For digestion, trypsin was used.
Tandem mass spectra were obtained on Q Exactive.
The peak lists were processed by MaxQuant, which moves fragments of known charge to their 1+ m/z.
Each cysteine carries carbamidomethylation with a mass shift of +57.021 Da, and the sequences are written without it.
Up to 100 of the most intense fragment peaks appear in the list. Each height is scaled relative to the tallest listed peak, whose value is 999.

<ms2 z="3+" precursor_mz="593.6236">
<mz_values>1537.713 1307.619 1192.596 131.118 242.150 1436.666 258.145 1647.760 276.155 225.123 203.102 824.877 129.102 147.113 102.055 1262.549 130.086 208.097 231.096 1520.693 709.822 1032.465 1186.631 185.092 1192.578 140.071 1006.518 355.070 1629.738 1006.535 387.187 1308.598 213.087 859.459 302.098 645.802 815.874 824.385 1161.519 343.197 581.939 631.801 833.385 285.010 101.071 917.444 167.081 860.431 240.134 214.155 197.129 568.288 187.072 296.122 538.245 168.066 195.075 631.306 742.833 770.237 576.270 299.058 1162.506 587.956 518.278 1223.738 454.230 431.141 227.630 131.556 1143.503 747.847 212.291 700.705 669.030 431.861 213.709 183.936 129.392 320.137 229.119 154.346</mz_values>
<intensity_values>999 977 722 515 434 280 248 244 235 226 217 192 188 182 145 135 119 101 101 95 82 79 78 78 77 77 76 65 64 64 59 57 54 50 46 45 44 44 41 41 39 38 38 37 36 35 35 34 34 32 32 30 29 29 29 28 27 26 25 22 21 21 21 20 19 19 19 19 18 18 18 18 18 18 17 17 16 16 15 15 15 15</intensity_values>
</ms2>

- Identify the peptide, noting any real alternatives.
  LQTEN(deam)GEFGRQLEEK
Confidence: 99%

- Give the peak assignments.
  - 101.071: Imm-Q
- 102.055: Imm-E
- 129.102: y1-H2O
- 130.086: y1-NH3
- 147.113: y1
- 187.072: int. GE
- 203.102: y3²⁺
- 213.087: int. TE-H2O
- 214.155: a2
- 225.123: b2-NH3
- 231.096: int. TE
- 242.150: b2
- 258.145: y2-H2O
- 276.155: y2
- 302.098: int. EN(deam)G
- 343.197: b3
- 387.187: y3-H2O
- 431.141: int. EN(deam)GE
- 454.230: b4-H2O
- 518.278: y4
- 568.288: y9²⁺
- 645.802: y11-NH3²⁺
- 709.822: y12-H2O²⁺
- 824.385: y14-H2O²⁺
- 824.877: y14-NH3²⁺
- 833.385: y14²⁺
- 859.459: y7
- 1006.535: y8
- 1192.596: y10
- 1307.619: y11
- 1436.666: y12
- 1520.693: y13-NH3
- 1537.713: y13
- 1647.760: y14-H2O

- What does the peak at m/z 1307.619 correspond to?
  m/z 1307.619 is due to y11, that is, the last 11 residues (NGEFGRQLEEK), charge 1+.

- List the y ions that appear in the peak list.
  y1, y2, y3, y4, y7, y8, y9, y10, y11, y12, y13 and y14.